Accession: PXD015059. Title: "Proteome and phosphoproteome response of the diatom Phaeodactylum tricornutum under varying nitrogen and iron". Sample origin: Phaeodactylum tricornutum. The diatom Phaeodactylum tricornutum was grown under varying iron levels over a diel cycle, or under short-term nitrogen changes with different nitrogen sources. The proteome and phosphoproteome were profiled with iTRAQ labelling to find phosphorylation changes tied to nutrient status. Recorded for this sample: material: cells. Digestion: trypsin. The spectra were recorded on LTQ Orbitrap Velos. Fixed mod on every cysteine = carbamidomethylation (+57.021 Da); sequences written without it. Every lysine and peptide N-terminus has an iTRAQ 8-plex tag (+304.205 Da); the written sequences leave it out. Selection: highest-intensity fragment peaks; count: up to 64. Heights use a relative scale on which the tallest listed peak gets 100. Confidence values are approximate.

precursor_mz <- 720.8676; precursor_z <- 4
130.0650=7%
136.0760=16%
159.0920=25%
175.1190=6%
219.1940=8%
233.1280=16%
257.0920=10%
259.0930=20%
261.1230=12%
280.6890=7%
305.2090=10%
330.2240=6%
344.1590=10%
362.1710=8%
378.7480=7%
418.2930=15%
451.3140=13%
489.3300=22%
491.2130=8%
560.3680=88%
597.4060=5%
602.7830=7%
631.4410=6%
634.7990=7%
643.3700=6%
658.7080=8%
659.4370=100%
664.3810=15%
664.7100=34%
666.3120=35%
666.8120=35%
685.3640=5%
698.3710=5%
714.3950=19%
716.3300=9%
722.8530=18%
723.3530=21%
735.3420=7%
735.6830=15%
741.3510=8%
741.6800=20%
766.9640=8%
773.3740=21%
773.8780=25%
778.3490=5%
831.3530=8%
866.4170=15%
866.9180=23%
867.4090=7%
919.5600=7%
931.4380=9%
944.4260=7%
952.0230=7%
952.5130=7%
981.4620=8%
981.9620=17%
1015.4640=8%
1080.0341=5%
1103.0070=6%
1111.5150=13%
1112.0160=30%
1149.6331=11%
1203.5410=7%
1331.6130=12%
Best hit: LAAVPYTEWTIGASTALDHWM(+15.99)AR - high
PTMs: oxidation on M21
Chemical formula: C124[13C]7H198N33[15N]O37S
Monoisotopic mass: 2879.4583 Da
Precursor mass error: -5.9 ppm
Explained intensity: 73%
Backbone bonds with an ion: 15 of 22
Protein match: Uncharacterized protein (PHATRDRAFT_48198, B7G6B4)
Residues: 296-318
Species: Phaeodactylum tricornutum
Measured neutral mass: 2879.441 Da
Order taken from the database: P5-Y6, T7-E8, G12-A13, S14-T15, H19-A22
Fragment assignments: 136.0760 -> immonium Y, 159.0920 -> immonium W, 175.1190 -> y1, 233.1280 -> int PY-CO, 261.1230 -> int PY, 305.2090 -> whole tag, 344.1590 -> int PYT-H2O, 362.1710 -> int PYT, 418.2930 -> b1, 489.3300 -> b2, 491.2130 -> int PYTE, 560.3680 -> b3, 631.4410 -> a4, 659.4370 -> b4, 666.3120 -> y12++, 666.8120 -> y12++ iso1, 716.3300 -> y5, 722.8530 -> y13++, 723.3530 -> y13++ iso1, 741.3510 -> y19+++, 741.6800 -> y19+++ iso1, 773.3740 -> y14++, 773.8780 -> y14++ iso1, 831.3530 -> y6, 866.4170 -> y15++, 866.9180 -> y15++ iso1, 919.5600 -> b6, 944.4260 -> y7, 981.4620 -> y17++, 981.9620 -> y17++ iso1, 1015.4640 -> y8, 1103.0070 -> y19-NH3++, 1111.5150 -> y19++, 1112.0160 -> y19++ iso1, 1149.6331 -> b8, 1203.5410 -> y10, 1331.6130 -> y12